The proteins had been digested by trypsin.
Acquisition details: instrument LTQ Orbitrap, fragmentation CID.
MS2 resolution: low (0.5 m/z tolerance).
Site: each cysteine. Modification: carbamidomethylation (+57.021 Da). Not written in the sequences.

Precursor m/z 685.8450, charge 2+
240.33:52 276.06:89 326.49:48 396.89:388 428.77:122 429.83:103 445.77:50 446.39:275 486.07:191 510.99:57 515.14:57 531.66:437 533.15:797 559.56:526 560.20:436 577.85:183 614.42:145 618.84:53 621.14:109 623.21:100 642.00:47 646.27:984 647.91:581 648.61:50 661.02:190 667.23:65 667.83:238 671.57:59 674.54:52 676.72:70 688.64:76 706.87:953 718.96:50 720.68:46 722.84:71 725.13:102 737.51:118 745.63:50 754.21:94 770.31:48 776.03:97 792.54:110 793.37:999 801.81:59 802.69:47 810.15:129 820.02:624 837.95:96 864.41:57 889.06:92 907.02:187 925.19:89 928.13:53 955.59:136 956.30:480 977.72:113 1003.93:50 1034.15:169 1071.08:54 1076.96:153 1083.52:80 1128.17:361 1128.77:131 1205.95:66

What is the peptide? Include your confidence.
1) ELGDYFLSGLEK, confident

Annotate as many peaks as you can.
y2 276.06
y7^2 or b4-H2O 396.89
y4 446.39
y5-H2O 515.14
y5 533.15
b5-H2O 560.20
y11^2 621.14
y6 646.27
p-H2O^2 676.72
b6 725.13
y7 793.37
b8 925.19
y8 956.30
y10 1128.17

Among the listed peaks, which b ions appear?
b6 and b8.

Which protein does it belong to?
cysteine desulfurase (C8U37_101172, A0A2T5IR77), residues 264 to 275.